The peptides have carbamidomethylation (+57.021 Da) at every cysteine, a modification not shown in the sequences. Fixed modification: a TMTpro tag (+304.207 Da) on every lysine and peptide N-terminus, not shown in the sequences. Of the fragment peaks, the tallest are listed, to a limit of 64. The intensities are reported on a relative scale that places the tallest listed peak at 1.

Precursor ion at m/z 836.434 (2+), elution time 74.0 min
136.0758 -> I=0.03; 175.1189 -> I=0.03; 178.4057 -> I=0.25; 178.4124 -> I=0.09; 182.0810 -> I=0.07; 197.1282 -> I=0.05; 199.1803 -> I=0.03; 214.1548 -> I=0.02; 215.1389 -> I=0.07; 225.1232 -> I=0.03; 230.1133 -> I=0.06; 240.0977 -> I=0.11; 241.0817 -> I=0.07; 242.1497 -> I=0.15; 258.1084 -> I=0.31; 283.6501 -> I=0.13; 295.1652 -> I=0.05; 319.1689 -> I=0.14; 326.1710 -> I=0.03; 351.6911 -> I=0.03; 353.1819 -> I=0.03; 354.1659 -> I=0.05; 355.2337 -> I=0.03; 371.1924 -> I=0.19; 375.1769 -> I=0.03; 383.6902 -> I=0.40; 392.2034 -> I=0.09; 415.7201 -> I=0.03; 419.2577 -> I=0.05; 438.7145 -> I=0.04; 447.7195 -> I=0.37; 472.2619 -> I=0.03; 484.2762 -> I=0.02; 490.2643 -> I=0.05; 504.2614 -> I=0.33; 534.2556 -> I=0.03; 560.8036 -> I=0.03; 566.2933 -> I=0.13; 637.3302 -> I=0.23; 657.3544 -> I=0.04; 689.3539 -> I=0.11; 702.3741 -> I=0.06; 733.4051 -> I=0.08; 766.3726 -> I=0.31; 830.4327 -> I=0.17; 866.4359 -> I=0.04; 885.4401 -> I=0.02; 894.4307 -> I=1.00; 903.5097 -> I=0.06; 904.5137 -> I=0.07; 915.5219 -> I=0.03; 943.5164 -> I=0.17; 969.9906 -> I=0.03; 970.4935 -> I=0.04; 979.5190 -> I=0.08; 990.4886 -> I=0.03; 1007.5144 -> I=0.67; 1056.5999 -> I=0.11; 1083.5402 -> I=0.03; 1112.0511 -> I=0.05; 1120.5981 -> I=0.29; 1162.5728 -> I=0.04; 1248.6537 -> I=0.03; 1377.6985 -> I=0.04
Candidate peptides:
1. NM(+15.99)AEQIIQEIY, probability 99%
Modified residues: oxidation on M2; Formula: C67[13C]7H119N15[15N]2O24S; Theoretical neutral mass: 1670.8510 Da; Bonds covered: 10 of 10; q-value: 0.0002; Protein: Transketolase (TKT, P29401); Residues: 265-275; Protein's organism: Homo sapiens; Residues whose order the peaks leave open: none
Annotation: 182.0810 = y1 +Y; 295.1652 = y2 +I; 419.2577 = b1 +N; 566.2933 = b2 +M(+15.99); 637.3302 = b3 +A; 766.3726 = b4 +E; 894.4307 = b5 +Q; 1007.5144 = b6 +I; 1120.5981 = b7 +I; 1248.6537 = b8 +Q; 1377.6985 = b9 +E; 534.2556 = y4-H2O; 702.3741 = b4-CH4SO; 830.4327 = b5-CH4SO; 943.5164 = b6-CH4SO; 990.4886 = b6-NH3; 1056.5999 = b7-CH4SO; 866.4359 = a5; 979.5190 = a6; 353.1819 = int. EQI-H2O; 355.2337 = int. QII; 371.1924 = int. EQI; 484.2762 = int. EQII; 136.0758 = Y immonium

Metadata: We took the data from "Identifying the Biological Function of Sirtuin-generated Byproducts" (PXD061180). Species of origin: Homo sapiens. The sample: strain: HCT116; material: cell lysate; extract: soluble fraction after 48-58 °C heat gradient; multiplexed treatments: water control, O-acetyl-ADP-ribose, ADP-ribose, nicotinamide, NAD, AMP (1 mM each). Digestion was done with trypsin. MS instrument: Orbitrap Fusion Lumos | fragmentation: HCD.